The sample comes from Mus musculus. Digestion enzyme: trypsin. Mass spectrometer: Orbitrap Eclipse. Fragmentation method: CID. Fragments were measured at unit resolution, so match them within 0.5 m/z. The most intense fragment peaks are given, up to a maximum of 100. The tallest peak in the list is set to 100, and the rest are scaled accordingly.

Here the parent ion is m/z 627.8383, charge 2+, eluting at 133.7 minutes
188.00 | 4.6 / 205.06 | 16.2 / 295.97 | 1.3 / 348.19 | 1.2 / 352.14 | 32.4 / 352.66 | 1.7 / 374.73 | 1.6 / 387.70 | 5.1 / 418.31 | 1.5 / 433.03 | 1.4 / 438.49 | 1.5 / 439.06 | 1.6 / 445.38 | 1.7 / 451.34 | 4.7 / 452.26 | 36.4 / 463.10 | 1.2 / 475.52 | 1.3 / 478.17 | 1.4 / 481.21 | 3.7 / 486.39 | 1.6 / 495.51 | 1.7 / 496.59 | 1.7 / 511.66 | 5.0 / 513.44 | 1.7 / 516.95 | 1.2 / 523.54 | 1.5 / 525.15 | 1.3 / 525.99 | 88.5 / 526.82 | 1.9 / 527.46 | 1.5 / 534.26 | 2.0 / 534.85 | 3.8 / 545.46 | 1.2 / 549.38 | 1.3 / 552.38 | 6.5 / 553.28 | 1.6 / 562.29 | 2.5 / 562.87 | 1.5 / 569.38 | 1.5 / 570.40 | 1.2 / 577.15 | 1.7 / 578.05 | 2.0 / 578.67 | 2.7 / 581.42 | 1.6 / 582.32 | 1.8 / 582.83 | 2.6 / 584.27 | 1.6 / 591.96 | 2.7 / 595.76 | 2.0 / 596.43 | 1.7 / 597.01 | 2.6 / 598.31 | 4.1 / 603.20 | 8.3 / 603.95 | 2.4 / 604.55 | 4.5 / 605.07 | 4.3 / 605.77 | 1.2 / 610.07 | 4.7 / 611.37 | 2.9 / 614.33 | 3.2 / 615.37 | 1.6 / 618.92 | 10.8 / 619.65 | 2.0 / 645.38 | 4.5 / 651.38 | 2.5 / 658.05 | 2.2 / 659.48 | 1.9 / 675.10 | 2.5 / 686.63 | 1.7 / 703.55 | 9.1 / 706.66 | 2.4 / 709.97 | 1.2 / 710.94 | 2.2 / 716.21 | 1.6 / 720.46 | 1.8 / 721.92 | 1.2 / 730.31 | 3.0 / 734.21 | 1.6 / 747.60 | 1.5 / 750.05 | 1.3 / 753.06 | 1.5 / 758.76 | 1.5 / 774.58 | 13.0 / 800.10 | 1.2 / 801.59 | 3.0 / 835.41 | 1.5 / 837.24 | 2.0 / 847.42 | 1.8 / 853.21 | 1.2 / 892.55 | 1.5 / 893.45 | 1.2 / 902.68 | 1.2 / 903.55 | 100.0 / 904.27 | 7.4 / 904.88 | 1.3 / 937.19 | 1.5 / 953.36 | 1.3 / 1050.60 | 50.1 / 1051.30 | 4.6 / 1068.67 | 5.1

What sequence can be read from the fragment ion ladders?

The precursor appears at m/z 627.8383 with charge 2+; its neutral mass is 1253.662 Da.

The y ladder begins at 19.018 (water plus a proton) and is read from the C-terminus:
y1 205.06: +186.04 = W
y2 352.14: +147.08 = F
y3 481.21: +129.07 = E
y4 552.38: +71.17 = A
y5 651.38: +99.00 = V
The last y ion falls 603.29 short of MH+, which corresponds to a gap that may be L/I + W, after taking off the terminal +304.21 (this step gives no order)

b ions, from the N-terminus, starting at a proton (1.007):
b? 604.55: +603.54 = a gap that may be L/I + W, after taking off the terminal +304.21 (this step gives no order)
b? 703.55: +99.00 = V
b? 774.58: +71.03 = A
b? 903.55: +128.97 = E
b? 1050.60: +147.05 = F
From: last b ion; to: whole peptide (MH+ - H2O); difference: 186.06 = W

So far the sequence reads [603.54]VAEFW, with masses in place of the unread parts.

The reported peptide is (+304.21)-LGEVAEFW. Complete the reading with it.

The gap of 603.54 is (+304.21)-LGE, calculated 603.355.
Total: 1253.662 Da calculated, 1253.662 Da from the precursor.

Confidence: high
Peak assignments: y1 (205.06), y2 (352.14), y3 (481.21), y4 (552.38), y4 M+1 (553.28), b3 (604.55), parent-H2O++ (618.92), y5 (651.38), b4 (703.55), b5 (774.58), b6 (903.55), b7 (1050.60)